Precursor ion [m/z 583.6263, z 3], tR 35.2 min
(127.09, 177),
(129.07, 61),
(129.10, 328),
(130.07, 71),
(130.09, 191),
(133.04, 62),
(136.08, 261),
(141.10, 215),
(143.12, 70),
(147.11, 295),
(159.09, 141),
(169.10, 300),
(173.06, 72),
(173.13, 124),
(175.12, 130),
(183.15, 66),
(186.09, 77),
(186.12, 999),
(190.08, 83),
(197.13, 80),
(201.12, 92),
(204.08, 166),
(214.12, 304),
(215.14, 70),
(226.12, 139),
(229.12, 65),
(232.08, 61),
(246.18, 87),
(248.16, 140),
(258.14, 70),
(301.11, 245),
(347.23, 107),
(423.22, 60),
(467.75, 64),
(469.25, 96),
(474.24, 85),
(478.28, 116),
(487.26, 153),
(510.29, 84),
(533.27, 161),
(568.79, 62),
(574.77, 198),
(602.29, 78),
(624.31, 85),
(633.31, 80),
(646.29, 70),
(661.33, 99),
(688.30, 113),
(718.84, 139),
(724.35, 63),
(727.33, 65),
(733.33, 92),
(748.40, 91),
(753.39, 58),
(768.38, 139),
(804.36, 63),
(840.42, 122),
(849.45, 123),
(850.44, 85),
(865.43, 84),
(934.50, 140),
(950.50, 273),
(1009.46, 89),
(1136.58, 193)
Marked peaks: 147.11 y(1) +K, 246.18 y(2) +V, 347.23 y(3) +T, 510.29 y(4) +Y, 748.40 y(6) +TH, 849.45 y(7) +T, 950.50 y(8) +T, 1136.58 y(9) +W, 568.79 y(9)²⁺, 661.33 y(11)²⁺ +GQ, 718.84 y(12)²⁺ +N[Deamidated], 768.38 y(13)²⁺ +V, 214.12 b(2) +NV, 129.10 y(1)-H2O, 130.09 y(1)-NH3, 624.31 y(10)-NH3²⁺, 186.12 a(2), 173.06 int. N[Deamidated]G, 173.13 int. TV-CO, 186.09 int. GQ, 201.12 int. TV, 301.11 int. N[Deamidated]GQ, 136.08 imm Y, 159.09 imm W
Top candidate: NVVN[Deamidated]GQWTTTHYTVK (prob. 95%)
Elemental formula: C78H117N21O25
Precursor mass error: +2.4 ppm
Bonds covered: 11 of 14
Measured neutral mass: 1747.857 Da
Stretches of unproven order: N1-V2, G5-Q6, T10-H11

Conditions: Digest: trypsin. For these spectra the fragmentation method was HCD.